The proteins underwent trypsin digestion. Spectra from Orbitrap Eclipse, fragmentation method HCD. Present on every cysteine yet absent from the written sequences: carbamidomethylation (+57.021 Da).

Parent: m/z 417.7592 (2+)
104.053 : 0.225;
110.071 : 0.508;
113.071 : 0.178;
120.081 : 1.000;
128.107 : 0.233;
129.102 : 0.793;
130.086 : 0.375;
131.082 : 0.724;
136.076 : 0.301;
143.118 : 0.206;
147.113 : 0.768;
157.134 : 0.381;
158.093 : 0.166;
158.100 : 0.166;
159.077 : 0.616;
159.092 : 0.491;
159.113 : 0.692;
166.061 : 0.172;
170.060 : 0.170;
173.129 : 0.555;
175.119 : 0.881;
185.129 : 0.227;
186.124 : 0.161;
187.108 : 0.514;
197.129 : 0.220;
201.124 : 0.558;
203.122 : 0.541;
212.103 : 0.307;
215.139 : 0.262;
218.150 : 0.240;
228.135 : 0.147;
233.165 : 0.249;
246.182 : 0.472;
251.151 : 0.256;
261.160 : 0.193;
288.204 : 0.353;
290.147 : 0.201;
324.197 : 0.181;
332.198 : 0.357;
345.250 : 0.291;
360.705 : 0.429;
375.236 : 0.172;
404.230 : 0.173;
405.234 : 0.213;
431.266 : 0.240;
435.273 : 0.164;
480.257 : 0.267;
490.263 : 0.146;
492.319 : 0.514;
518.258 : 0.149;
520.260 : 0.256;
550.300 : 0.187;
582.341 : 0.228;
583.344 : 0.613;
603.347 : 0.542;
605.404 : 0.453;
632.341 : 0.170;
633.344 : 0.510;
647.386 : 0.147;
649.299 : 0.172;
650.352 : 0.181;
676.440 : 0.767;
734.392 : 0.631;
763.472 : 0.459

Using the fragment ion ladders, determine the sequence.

The neutral mass calculated from the precursor m/z 417.7592 and charge 2+ is 833.504 Da.

Reading the y ions from the C-terminus, with water plus a proton (19.018) as the start:
y1 147.113: +128.095 = K
y2 246.182: +99.069 = V
y3 345.250: +99.068 = V
y4 492.319: +147.069 = F
y5 605.404: +113.085 = L/I
y6 676.440: +71.036 = A
y7 763.472: +87.032 = S
Intact peptide (MH+) less the final y ion: 71.04 = A

Reading the b ions from the N-terminus, with a proton (1.007) as the start:
b2 159.077: +158.070 = a gap that could be A + S, or G + T
b? 490.263: +331.186 = a gap (residues unknown)
How far from the last b ion to MH+ minus water? 326.24 = a gap (residues unknown)

We match the spectrum to ASALFVVK, calculated mass 833.501 Da. These steps cannot tell L from I.

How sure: 0.99
Identified fragments: {"120.081": "immonium F", "129.102": "y1-H2O", "147.113": "y1", "676.440": "y6", "131.082": "a2", "159.077": "b2", "492.319": "y4", "246.182": "y2", "763.472": "y7", "605.404": "y5", "130.086": "y1-NH3", "332.198": "int. ALF", "212.103": "b3-H2O", "345.250": "y3", "431.266": "int. ALFV", "490.263": "b5"}